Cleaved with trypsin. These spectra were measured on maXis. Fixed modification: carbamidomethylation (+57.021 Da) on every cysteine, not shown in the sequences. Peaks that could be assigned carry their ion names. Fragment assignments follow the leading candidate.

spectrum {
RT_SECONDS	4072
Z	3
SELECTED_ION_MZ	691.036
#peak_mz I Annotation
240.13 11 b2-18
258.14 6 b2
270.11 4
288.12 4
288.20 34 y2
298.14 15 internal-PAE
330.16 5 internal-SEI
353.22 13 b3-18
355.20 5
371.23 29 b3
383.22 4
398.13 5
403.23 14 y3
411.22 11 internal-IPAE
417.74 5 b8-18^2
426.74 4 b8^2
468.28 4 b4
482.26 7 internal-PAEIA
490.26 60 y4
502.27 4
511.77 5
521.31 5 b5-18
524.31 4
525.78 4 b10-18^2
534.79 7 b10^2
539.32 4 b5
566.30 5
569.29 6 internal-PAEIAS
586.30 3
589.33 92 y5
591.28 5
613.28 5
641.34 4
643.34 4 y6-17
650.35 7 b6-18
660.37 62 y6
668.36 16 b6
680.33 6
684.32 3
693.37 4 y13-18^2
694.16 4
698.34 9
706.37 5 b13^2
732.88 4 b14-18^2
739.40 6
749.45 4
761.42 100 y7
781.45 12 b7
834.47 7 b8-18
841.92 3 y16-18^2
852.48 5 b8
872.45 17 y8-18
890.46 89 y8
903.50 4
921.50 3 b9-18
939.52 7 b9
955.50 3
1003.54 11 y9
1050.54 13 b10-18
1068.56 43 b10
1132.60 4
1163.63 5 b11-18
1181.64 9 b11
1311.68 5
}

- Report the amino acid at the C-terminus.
  R, that is, arginine.

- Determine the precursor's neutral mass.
  Applying (m/z − 1.00728) × 3 yields 2070.086 Da.

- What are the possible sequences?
  1. EKIPAEIASEIETAVSDLR | very strong

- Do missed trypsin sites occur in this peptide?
  No cut occurred after K2, so the count is 1.

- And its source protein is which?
  Heat shock 70 kDa protein 9, mitochondrial (HSP70-9, Q8GUM2), residues 599 to 617; the same sequence is also encoded elsewhere (other genes: 1).